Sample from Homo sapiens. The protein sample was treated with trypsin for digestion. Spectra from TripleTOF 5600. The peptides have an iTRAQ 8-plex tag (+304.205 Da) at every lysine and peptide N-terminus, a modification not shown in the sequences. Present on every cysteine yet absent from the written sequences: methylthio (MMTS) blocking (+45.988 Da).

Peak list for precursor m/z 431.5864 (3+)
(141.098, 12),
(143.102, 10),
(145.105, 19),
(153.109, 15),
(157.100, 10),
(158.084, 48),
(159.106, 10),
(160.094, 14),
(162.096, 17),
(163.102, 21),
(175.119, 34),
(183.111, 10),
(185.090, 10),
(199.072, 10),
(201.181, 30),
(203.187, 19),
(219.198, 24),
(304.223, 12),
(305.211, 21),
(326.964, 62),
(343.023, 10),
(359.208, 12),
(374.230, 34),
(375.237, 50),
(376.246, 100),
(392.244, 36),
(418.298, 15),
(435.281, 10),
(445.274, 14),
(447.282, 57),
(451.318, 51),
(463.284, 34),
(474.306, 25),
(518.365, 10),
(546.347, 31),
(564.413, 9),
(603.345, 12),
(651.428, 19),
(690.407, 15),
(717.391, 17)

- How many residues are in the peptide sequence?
  9 residues long.

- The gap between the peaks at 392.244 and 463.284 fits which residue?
  For a gap of 71.040, the match is alanine (A), with residue mass 71.037.

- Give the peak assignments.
  175.12 = y1 +R, 375.24 = y3 +VT, 474.31 = y4 +V, 603.35 = y5 +E, 717.39 = y6 +N, 392.24 = b1 +S, 463.28 = b2 +A, 690.41 = b4 +IN, 445.27 = b2-H2O, 435.28 = a2

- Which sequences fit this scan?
  SAINEVVTR (confidence 0.99)

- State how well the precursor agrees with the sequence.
  The calculated m/z equals 431.5874; accordingly, the error equals -2.2 ppm.

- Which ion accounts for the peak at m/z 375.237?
  m/z 375.237 is assigned as y3, that is, the last 3 residues (VTR), charge 1+.

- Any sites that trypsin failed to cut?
  Missed cleavages: none.